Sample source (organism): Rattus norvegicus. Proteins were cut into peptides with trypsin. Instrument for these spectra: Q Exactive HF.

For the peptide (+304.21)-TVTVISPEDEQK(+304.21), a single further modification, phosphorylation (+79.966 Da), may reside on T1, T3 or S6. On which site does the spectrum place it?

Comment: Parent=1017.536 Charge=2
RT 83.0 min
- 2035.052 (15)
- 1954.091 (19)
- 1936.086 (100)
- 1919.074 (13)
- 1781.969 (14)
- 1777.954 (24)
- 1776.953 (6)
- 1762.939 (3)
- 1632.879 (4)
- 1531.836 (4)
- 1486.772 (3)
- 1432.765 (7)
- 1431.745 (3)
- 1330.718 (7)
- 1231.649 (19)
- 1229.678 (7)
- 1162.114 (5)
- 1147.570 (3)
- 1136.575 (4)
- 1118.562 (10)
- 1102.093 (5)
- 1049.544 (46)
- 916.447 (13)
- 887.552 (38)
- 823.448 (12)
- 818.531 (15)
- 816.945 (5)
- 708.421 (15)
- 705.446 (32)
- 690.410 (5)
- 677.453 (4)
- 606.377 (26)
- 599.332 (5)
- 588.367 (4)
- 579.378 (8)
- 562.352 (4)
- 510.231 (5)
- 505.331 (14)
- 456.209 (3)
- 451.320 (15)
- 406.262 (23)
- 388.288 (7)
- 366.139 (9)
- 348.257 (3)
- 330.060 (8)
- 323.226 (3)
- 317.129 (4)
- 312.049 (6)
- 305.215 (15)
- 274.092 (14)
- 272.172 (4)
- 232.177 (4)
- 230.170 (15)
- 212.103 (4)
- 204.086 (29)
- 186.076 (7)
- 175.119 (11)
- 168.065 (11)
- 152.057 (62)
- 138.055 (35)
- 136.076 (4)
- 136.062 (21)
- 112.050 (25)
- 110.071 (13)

The site is S6, that is, (+304.21)-TVTVIS(+79.97)PEDEQK(+304.21). Modification at S6 explains b3 at 606.377, b4 at 705.446 and b5 at 818.531; modification at T3 does not. Ion evidence (b1 at 406.262, b3 at 606.377 and b4 at 705.446) fits S6, not T1.

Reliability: high
Assignments:
m/z 305.22: whole tag
m/z 406.26: b1
m/z 451.32: y1
m/z 505.33: b2
m/z 562.35: y2-17
m/z 579.38: y2
m/z 588.37: b3-18
m/z 606.38: b3
m/z 677.45: a4
m/z 690.41: y3-18
m/z 705.45: b4
m/z 708.42: y3
m/z 818.53: b5
m/z 823.45: y4
m/z 887.55: b6-98
m/z 1049.54: y6
m/z 1118.56: y7-98
m/z 1231.65: y8-98
m/z 1330.72: y9-98